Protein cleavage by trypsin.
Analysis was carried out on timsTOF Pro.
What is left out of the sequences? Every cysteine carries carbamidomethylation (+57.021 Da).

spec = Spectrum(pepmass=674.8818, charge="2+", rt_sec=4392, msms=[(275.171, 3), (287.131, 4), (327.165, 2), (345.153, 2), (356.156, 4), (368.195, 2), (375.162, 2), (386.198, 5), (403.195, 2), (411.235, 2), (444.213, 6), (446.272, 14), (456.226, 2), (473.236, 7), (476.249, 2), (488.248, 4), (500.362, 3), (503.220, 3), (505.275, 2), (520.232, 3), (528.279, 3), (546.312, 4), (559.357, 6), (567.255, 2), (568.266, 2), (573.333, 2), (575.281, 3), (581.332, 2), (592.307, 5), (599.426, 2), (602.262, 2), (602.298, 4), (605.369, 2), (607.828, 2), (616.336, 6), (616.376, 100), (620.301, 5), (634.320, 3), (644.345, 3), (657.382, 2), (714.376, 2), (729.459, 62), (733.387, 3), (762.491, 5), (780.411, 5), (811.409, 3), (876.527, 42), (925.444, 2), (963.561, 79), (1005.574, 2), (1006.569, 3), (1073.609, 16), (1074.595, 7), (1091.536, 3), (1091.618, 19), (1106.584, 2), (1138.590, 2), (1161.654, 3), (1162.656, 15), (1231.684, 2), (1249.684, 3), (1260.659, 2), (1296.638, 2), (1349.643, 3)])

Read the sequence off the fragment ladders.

Neutral mass 1347.749 Da (precursor m/z 674.8818, 2+).

Reading from the C-terminal end, the y series starts at water plus a proton (19.018):
y? 446.272: +427.254 = unidentified residues
y? 559.357: +113.085 = L/I
y? 616.376: +57.019 = G
y? 729.459: +113.083 = L/I
y? 876.527: +147.068 = F
y? 963.561: +87.034 = S
y? 1091.618: +128.057 = Q
y? 1162.656: +71.038 = A
y? 1249.684: +87.028 = S
Last y ion to MH+: 99.07 = V

Series: b; read from: N-terminus; start: a proton (1.007):
b? 386.198: +385.191 = unidentified residues
b? 473.236: +87.038 = S
b? 620.301: +147.065 = F
b? 733.387: +113.086 = L/I

These singly charged ions give only part of the sequence: VSAQSFLGL<gap 427.254>. Any L could be I.

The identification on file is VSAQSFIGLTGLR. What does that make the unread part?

TGLR accounts for the 427.254 gap (calc. 427.254).
Its calculated mass is 1347.751 Da, and the precursor gives 1347.749.

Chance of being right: 99%
Interpreted peaks: {"y4": 446.27, "y5": 559.36, "y6": 616.38, "y7": 729.46, "y8": 876.53, "y9": 963.56, "y10": 1091.62, "y10++": 546.31, "y11": 1162.66, "y12": 1249.68, "b4": 386.20, "b5": 473.24, "b6": 620.30, "b7": 733.39, "y10-H2O": 1073.61, "y10-NH3": 1074.60, "y12-H2O": 1231.68, "y12-H2O++": 616.34, "b4-H2O": 368.20, "b6-H2O": 602.30, "a6": 592.31, "int(QSFI)": 476.25}